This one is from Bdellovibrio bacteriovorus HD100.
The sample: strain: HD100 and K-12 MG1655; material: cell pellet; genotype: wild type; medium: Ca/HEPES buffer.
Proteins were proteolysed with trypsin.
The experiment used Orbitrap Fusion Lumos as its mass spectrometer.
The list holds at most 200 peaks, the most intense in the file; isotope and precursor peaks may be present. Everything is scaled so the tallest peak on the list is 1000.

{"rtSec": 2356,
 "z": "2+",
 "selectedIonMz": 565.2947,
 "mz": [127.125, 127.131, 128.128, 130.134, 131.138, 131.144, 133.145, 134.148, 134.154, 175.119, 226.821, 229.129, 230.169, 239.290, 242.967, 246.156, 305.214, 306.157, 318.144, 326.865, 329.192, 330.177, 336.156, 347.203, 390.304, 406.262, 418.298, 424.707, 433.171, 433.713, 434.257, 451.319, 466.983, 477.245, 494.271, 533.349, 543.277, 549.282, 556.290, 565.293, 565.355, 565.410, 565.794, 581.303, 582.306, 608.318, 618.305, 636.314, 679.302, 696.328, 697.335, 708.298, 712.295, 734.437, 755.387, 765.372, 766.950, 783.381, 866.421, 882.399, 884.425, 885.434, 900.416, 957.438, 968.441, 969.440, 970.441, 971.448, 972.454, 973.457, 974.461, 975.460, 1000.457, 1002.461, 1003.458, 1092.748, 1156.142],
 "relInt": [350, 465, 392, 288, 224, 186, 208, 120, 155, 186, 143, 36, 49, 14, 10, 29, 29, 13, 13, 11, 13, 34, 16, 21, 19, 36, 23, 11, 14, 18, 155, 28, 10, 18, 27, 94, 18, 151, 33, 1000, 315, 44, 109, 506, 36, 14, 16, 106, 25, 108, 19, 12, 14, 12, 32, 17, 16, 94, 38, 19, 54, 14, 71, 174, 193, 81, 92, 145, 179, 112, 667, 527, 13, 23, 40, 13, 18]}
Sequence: [TMTpro]-EDSFTAR 99%
Modifications: a TMTpro tag on the N-terminus | Cleavages seen: 6 of 6 | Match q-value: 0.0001 | Protein: FecR protein domain-containing protein (Bd1118, Q6MNW2) | Residues: 343-349 | Neutral mass: 1128.575 Da
Fragment ions: 127.125 [reporter]; 127.131 [reporter]; 128.128 [reporter]; 130.134 [reporter]; 131.138 [reporter]; 131.144 [reporter]; 133.145 [reporter]; 134.148 [reporter]; 134.154 [reporter]; 175.119 [y1]; 229.129 [y2-NH3]; 246.156 [y2]; 305.214 [cleaved tag]; 318.144 [int SFT-H2O]; 329.192 [y3-H2O]; 330.177 [y3-NH3]; 336.156 [int SFT]; 347.203 [y3]; 406.262 [a1]; 434.257 [b1]; 477.245 [y4-NH3]; 494.271 [y4]; 549.282 [b2]; 556.290 [prec-H2O²⁺]; 565.293 [prec²⁺]; 565.794 [prec²⁺ M+1]; 581.303 [y5]; 582.306 [y5 M+1]; 608.318 [a3]; 618.305 [b3-H2O]; 636.314 [b3]; 679.302 [y6-NH3]; 696.328 [y6]; 697.335 [y6 M+1]; 755.387 [a4]; 765.372 [b4-H2O]; 783.381 [b4]; 866.421 [b5-H2O]; 884.425 [b5]; 885.434 [b5 M+1]